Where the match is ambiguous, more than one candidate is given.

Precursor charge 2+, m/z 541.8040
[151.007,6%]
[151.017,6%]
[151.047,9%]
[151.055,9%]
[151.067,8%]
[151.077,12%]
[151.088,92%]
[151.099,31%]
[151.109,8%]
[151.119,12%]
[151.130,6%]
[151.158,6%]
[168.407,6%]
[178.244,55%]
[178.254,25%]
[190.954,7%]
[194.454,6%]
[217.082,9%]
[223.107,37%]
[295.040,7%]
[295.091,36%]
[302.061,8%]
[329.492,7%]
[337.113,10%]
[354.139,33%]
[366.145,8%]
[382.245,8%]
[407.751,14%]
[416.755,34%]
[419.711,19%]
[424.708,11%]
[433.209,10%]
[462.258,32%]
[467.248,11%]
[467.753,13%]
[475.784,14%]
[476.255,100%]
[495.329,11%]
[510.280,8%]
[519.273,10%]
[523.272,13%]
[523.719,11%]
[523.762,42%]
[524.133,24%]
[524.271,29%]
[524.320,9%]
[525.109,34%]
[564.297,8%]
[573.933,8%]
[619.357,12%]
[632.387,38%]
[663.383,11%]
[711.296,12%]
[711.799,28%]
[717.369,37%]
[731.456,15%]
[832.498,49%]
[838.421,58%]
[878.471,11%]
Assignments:
| m/z | ion |
|---|---|
| 382.245 | y3 +HLL |
| 495.329 | y4 +L |
| 632.387 | y5 +H |
| 731.456 | y6 +V |
| 832.498 | y7 +T |
| 416.755 | y7²⁺ |
| 838.421 | b7 |
| 419.711 | b7²⁺ |
| 476.255 | b8²⁺ +L |
| 407.751 | y7-H2O²⁺ |
| 433.209 | b4-H2O |
| 467.248 | b8-H2O²⁺ |
| 223.107 | a2 |
| 467.753 | b8-H2O²⁺ 13C |
First choice: SYTVHLHLL
Match confidence: 0.99
Mods: none
Elemental formula: C51H79N13O13
Calculated mass: 1081.5920 Da
Explained intensity: 35%
Cleavages seen: 7 of 8
Protein's organism: Homo sapiens
Residues the ladder does not order: S1-Y2

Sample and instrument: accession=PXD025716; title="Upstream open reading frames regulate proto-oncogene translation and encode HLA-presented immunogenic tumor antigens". The sample comes from Homo sapiens. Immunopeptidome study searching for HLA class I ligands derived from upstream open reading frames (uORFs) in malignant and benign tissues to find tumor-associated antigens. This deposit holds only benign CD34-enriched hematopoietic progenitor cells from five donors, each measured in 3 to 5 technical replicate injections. Experimental condition: material: CD34-enriched hematopoietic progenitor cells from mobilized blood; clinical group: benign (no hematological malignancy); extract: HLA class I peptides (W6/32 immunoaffinity); method: nano-LC-MS/MS, Orbitrap Fusion Lumos, CID, positive. The experiment did not involve protease digestion of the sample. Fragmentation technique: CID.